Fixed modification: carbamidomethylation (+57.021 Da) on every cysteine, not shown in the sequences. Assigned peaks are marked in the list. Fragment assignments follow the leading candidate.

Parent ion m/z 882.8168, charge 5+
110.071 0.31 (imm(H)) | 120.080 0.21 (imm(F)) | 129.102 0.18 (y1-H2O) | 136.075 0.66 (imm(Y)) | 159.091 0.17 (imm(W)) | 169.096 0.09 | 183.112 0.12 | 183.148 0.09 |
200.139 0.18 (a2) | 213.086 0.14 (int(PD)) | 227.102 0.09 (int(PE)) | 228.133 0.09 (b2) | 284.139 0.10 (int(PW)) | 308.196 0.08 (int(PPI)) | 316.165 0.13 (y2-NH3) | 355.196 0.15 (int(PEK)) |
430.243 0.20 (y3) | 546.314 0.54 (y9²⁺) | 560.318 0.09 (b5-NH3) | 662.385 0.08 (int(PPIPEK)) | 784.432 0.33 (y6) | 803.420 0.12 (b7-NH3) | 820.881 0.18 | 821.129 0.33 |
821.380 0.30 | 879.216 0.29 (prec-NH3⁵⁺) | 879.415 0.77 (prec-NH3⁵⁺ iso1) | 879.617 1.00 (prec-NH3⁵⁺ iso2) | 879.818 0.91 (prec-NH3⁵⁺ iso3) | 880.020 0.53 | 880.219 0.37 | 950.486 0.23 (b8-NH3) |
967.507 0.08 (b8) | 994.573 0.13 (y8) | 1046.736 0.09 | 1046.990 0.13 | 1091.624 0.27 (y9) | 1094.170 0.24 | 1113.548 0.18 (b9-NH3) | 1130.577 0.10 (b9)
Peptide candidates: {"QVLVHWGFYPDSYDTWVHSNDVDAEIEDPPIPEKPWK selected as M+1": "40%", "QVLVHWGFYPDSYDTWVHSN(deam)DVDAEIEDPPIPEKPWK": "15%", "another sequence or form": "45%"}
The 1 Da shift has two readings: isotope or deamidation.
Neutral mass: 4409.048 Da (M+1 peak)

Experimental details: Organism: Homo sapiens. The proteins had been digested by trypsin. The instrument in this experiment was Q Exactive; ions were fragmented by HCD.